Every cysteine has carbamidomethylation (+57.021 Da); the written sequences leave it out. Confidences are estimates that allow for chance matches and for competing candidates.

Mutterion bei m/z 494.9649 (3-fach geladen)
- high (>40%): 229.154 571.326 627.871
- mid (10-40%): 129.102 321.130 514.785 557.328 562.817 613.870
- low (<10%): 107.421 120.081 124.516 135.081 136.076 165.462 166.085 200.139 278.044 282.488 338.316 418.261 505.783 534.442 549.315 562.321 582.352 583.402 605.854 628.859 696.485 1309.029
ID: KRGLKPSCTIIPL
Posterior probability: 90%
PTMs: only the fixed ones | Monoisotopic mass: 1481.8752 Da | Share of listed intensity explained: 60% | Cleavages seen: 4 of 12 | Taxon: Homo sapiens | Residues the ladder does not order: K1-K5, P6-T9, P12-L13
Marked peaks: 229.154 = y2, 571.326 = b10++, 627.871 = b11++, 562.817 = b10-NH3++, 514.785 = b9++, 562.321 = b10-H2O++, 583.402 = b5, 505.783 = b9-H2O++

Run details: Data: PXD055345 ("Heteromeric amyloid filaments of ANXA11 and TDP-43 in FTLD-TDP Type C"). The material is from Homo sapiens. Protease: chymotrypsin. Fragmentation was carried out by HCD, with Q Exactive Plus as the instrument.